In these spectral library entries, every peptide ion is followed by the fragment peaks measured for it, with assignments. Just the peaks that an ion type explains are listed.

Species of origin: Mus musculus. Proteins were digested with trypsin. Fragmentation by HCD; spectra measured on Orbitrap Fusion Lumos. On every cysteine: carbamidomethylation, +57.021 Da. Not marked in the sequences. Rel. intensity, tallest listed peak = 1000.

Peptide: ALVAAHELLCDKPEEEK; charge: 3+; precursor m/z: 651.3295
ion at 110.0718, 104 [imm. H]
ion at 129.1021, 466 [y1-H2O]
ion at 130.0862, 104 [y1-NH3]
ion at 133.0437, 86 [imm. C(cam)]
ion at 147.1129, 99 [y1]
ion at 157.1334, 983 [a2]
ion at 171.1140, 73 [VA internal]
ion at 185.1285, 1000 [b2]
ion at 258.1440, 126 [y2-H2O]
ion at 276.1549, 241 [y2]
ion at 280.1385, 102 [AAH internal]
ion at 284.1959, 385 [b3]
ion at 356.1443, 97 [PEE internal]
ion at 379.2051, 76 [VAAH internal]
ion at 589.9534, 368 [y15³⁺]
ion at 590.2888, 448 [y15³⁺ iso1]
ion at 631.2944, 433 [y5]
ion at 692.3816, 82 [b7]
ion at 763.8558, 423 [y12²⁺]
ion at 799.3792, 124 [y13²⁺]
ion at 834.8970, 550 [y14²⁺]
ion at 884.4366, 542 [y15²⁺]
ion at 1034.4385, 81 [y8]
ion at 1147.5233, 99 [y9]
ion at 1260.6006, 107 [y10]
Posterior probability: 0.99

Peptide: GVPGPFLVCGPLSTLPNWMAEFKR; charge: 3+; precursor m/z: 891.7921
ion at 120.0809, 77 [imm. F]
ion at 129.1022, 250 [a2]
ion at 155.0813, 115 [PG internal]
ion at 157.0970, 53 [b2]
ion at 159.0917, 95 [imm. W]
ion at 175.1187, 153 [y1]
ion at 212.1026, 168 [PN internal]
ion at 217.1334, 47 [y3-NH3²⁺]
ion at 245.1290, 55 [PF internal]
ion at 358.2108, 47 [PFL internal]
ion at 398.1819, 72 [PNW internal]
ion at 399.2018, 115 [PGPF internal]
ion at 428.1954, 59 [CGPL internal]
ion at 450.2811, 77 [y3]
ion at 512.2876, 223 [PGPFL internal]
ion at 541.2674, 42 [y8²⁺]
ion at 579.3248, 43 [y4]
ion at 581.2820, 71 [y9-NH3²⁺]
ion at 589.7916, 553 [y9²⁺]
ion at 611.3544, 344 [PGPFLV internal]
ion at 646.3300, 61 [y10²⁺]
ion at 650.3606, 165 [y5]
ion at 781.4012, 182 [y6]
ion at 839.7631, 97 [y22³⁺]
ion at 845.4451, 52 [y14²⁺]
ion at 873.9467, 54 [y15²⁺]
ion at 953.9661, 71 [y16²⁺]
ion at 967.4796, 171 [y7]
ion at 1081.5239, 121 [y8]
ion at 1161.5526, 86 [y9-NH3]
ion at 1178.5759, 1000 [y9]
ion at 1210.6041, 62 [y21²⁺]
ion at 1259.1516, 60 [y22²⁺]
ion at 1291.6655, 62 [y10]
ion at 1392.6980, 48 [y11]
ion at 1479.7419, 50 [y12]
Posterior probability: 0.99

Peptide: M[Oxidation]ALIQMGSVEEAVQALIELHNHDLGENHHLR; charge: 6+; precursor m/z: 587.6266
ion at 101.0712, 801 [imm. Q]
ion at 102.0553, 501 [imm. E]
ion at 104.0531, 1000 [imm. M]
ion at 110.0712, 435 [imm. H]
ion at 155.0813, 294 [b2-CH4SO]
ion at 157.1332, 308 [AL-CO internal]
ion at 175.1187, 471 [y1]
ion at 185.1281, 238 [AL internal]
ion at 191.0840, 203 [a2]
ion at 199.1793, 358 [LI-CO internal]
ion at 200.1028, 171 [QA internal]
ion at 201.1233, 455 [VE-CO internal]
ion at 219.0795, 605 [b2]
ion at 227.1745, 221 [LI internal]
ion at 228.1335, 262 [VQ internal]
ion at 229.1179, 298 [VE internal]
ion at 231.0969, 208 [EE-CO internal]
ion at 241.0809, 305 [EE-H2O internal]
ion at 259.0912, 351 [EE internal]
ion at 288.2023, 218 [y2]
ion at 299.1684, 172 [AVQ internal]
ion at 304.1682, 299 [a3]
ion at 312.1179, 337 [EEA-H2O internal]
ion at 330.1303, 342 [EEA internal]
ion at 332.1634, 990 [b3]
ion at 417.2513, 227 [a4]
ion at 425.2587, 450 [y3]
ion at 445.2481, 605 [b4]
ion at 488.2604, 436 [y8²⁺]
ion at 493.5703, 192 [y12³⁺]
ion at 531.2670, 410 [y13³⁺]
ion at 562.3117, 232 [y4]
ion at 573.3068, 694 [b5]
ion at 611.9736, 623 [y15³⁺]
ion at 614.2999, 257 [y10²⁺]
ion at 649.6661, 491 [y16³⁺]
ion at 671.3197, 274 [y11²⁺]
ion at 673.3474, 483 [y17³⁺]
ion at 673.6822, 665 [y17³⁺ iso1]
ion at 739.8534, 664 [y12²⁺]
ion at 796.3931, 390 [y13²⁺]
ion at 830.3854, 226 [b8-H2O]
ion at 852.4052, 306 [y14-NH3²⁺]
ion at 860.9077, 608 [y14²⁺]
ion at 917.4608, 632 [y15²⁺]
ion at 973.9963, 412 [y16²⁺]
ion at 1009.5169, 412 [y17²⁺]
Posterior probability: 0.99